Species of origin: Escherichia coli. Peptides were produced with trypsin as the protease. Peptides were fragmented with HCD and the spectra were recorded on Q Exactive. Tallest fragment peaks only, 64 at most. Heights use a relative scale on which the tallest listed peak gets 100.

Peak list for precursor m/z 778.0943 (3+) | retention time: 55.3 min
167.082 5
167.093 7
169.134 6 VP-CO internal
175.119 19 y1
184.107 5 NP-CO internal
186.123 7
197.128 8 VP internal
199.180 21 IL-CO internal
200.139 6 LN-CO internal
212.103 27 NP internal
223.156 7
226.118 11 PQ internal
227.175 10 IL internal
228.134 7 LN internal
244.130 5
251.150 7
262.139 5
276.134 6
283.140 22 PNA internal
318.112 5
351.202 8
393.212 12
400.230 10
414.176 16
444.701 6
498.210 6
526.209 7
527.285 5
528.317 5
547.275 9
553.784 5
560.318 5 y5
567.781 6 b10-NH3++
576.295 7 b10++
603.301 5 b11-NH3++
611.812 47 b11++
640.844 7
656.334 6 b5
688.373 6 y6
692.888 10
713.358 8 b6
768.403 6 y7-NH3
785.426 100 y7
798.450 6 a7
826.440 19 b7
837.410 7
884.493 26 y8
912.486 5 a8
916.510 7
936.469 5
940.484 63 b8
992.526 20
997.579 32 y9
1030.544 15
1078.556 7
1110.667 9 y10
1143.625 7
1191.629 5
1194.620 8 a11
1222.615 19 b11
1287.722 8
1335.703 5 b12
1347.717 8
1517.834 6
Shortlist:
- (cam)-ARLEEGLNPNAILVPQQGVTR - about even
- ARLE(cam)EGLNPNAILVPQQGVTR - less likely